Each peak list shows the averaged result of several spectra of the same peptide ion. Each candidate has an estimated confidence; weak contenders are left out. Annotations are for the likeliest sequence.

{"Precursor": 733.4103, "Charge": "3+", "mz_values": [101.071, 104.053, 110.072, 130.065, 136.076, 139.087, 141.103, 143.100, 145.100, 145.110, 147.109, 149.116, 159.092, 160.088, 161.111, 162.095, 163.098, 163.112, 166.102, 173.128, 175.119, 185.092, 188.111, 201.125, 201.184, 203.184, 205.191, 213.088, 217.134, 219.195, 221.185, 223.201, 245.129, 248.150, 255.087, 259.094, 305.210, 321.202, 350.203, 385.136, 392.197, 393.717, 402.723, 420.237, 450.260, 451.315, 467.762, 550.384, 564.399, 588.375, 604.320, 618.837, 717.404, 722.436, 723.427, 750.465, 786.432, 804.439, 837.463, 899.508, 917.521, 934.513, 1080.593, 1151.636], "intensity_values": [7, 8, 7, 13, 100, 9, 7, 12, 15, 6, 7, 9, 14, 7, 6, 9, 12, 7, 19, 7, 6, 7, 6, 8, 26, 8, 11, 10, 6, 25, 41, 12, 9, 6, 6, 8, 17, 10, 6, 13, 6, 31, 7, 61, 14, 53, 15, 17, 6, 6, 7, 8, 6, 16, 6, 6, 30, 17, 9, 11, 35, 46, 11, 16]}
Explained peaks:
mz,ion
136.08,imm. Y
173.13,int(SL-CO)
185.09,int(PS)
201.13,int(SL)
213.09,int(PD)
305.21,cleaved tag
385.14,int(PDGD)
420.24,b1
451.32,y1
467.76,y6^2
550.38,y2
604.32,b3
717.40,b4
722.44,y4
786.43,b5-H2O
804.44,b5
837.46,y5
899.51,b6-H2O
917.52,b6
934.51,y6
1080.59,b7
1151.64,b8
Suggested sequence: (itraq8)-DPSLSLYAIPDGDVK(itraq8)
Confidence: 99%
Share of listed intensity explained: 53%; Protein match: Catalase HPII (katE, P21179); Residues: 585-599; Organism: Escherichia coli; Order not fixed by the main ion series: P2-S3, G12-D13

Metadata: The biological material was derived from Escherichia coli. Precursors were fragmented using HCD.